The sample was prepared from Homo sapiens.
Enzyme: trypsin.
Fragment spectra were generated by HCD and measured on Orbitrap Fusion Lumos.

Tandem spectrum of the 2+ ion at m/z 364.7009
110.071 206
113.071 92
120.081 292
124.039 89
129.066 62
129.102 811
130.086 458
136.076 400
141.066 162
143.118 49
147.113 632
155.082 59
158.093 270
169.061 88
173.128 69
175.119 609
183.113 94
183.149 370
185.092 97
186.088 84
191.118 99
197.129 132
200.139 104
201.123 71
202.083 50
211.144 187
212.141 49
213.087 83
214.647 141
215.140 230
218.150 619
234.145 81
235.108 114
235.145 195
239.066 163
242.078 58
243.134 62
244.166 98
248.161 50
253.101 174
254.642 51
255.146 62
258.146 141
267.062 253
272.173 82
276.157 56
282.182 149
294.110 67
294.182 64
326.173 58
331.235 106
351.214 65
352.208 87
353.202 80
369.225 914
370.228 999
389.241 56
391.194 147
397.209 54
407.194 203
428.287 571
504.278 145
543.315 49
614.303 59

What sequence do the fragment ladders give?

The 2+ precursor at m/z 364.7009 corresponds to a neutral mass of 727.387 Da.

Reading from the C-terminal end, the y series starts at water plus a proton (19.018):
y1 147.113: +128.095 = K
y2 218.150: +71.037 = A
y3 331.235: +113.085 = L/I
y4 428.287: +97.052 = P
y5 543.315: +115.028 = D
Delta (MH+ - last y): 185.08 = a gap that could be A + N, or G + Q

Sequence with mass gaps: (185.08 Da)DPLAK. Mass does not tell L from I, so L stands for either.

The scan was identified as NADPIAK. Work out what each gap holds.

NA weighs 185.080, for the gap of 185.08.
Peptide mass: 727.386 Da (calculated).

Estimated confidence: 0.95
Peak assignments: 147.113 is y1, 218.150 is y2, 331.235 is y3, 428.287 is y4, 214.647 is y4 2+, 543.315 is y5, 186.088 is b2, 129.102 is y1-H2O, 130.086 is y1-NH3, 200.139 is y2-H2O, 201.123 is y2-NH3, 169.061 is b2-NH3, 158.093 is a2, 282.182 is internal-PIA, 326.173 is internal-DPI, 397.209 is internal-ADPI